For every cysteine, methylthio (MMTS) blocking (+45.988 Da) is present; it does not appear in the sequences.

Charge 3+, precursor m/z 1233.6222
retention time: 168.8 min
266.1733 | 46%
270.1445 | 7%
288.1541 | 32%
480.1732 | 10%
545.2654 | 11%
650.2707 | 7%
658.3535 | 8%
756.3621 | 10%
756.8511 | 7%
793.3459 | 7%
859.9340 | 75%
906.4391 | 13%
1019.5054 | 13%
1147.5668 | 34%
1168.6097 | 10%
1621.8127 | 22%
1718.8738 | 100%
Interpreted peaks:
545.2654: y5
658.3535: y6
1168.6097: y10
1621.8127: y14
1718.8738: y15
859.9340: y15²⁺
906.4391: b8
1019.5054: b9
1147.5668: b10
270.1445: int LSS-H2O
288.1541: int LSS
480.1732: int SNYD
Assignment: IPGFTFQDLQSNYDLGLAPPLQDFYTVLSSSHK - 90%
Modified residues: none; Theoretical neutral mass: 3697.8304 Da; Matched intensity: 81%; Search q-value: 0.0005; Protein match: Multifunctional tryptophan biosynthesis protein (TRP3, P00937); Taxon: Saccharomyces cerevisiae; Neutral mass: 3697.845 Da; Residues the ladder does not order: I1-D8, S11-A18, P20-D23, F24-V27, S29-K33

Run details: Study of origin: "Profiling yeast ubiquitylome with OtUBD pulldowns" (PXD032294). Sample organism: Saccharomyces cerevisiae. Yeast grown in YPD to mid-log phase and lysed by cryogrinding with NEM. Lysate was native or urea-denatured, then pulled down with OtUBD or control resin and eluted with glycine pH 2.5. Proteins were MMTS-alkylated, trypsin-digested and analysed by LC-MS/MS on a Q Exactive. Conditions of this sample: material: whole cell lysate, affinity pulldown eluate; medium: YPD; time: mid-exponential phase. Proteolysis: trypsin. Instrument for these spectra: Q Exactive.